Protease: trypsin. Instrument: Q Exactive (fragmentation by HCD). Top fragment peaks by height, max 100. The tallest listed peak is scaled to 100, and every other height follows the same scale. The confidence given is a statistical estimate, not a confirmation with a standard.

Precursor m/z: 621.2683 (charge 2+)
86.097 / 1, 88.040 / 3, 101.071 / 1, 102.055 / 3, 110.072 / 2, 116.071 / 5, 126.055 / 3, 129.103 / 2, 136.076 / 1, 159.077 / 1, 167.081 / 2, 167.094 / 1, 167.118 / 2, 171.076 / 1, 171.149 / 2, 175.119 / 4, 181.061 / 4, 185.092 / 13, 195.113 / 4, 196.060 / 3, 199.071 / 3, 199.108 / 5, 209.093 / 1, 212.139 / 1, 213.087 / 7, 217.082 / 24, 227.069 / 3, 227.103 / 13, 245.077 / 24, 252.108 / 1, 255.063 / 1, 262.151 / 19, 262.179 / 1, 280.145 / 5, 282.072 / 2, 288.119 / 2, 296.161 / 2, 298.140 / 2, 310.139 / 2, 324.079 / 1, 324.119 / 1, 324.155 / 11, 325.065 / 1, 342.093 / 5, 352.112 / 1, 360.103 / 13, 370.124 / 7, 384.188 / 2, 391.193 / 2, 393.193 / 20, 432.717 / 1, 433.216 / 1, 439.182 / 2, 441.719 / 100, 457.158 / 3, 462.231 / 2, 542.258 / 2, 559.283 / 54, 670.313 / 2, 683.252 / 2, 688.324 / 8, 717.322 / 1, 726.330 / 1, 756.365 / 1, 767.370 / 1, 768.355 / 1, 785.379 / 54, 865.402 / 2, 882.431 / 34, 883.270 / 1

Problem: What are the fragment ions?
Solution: 88.040 = a1, 102.055 = imm(E), 167.118 = int(PP-28), 175.119 = y1, 185.092 = int(DP-28), 195.113 = int(PP), 199.108 = int(PE-28), 209.093 = int(PE-18), 213.087 = int(DP), 217.082 = a2, 227.069 = b2-18, 227.103 = int(PE), 245.077 = b2, 262.151 = y2, 280.145 = y5^2+, 288.119 = int(AES), 298.140 = int(EPA), 310.139 = int(DPP), 324.155 = int(PPE), 342.093 = b3-18, 360.103 = b3, 384.188 = y7-18^2+, 391.193 = y3, 393.193 = y7^2+, 432.717 = y8-18^2+, 433.216 = y8-18^2+ 13C, 439.182 = int(EDPP), 441.719 = y8^2+, 457.158 = b4, 462.231 = y4, 542.258 = y5-17, 559.283 = y5, 670.313 = y6-18, 683.252 = b6, 688.324 = y6, 767.370 = y7-18, 768.355 = y7-17, 785.379 = y7, 865.402 = y8-17, 882.431 = y8

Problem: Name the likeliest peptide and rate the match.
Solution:
1. DEDPPEPAESR	99%

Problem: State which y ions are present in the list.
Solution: y1, y2, y3, y4, y5, y6, y7 and y8.

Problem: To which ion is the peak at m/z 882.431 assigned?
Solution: The ion y8 accounts for m/z 882.431: the last 8 residues (PPEPAESR), charge 1+.

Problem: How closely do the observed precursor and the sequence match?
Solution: Since the calculated m/z is 621.2677, the error works out to +1.0 ppm.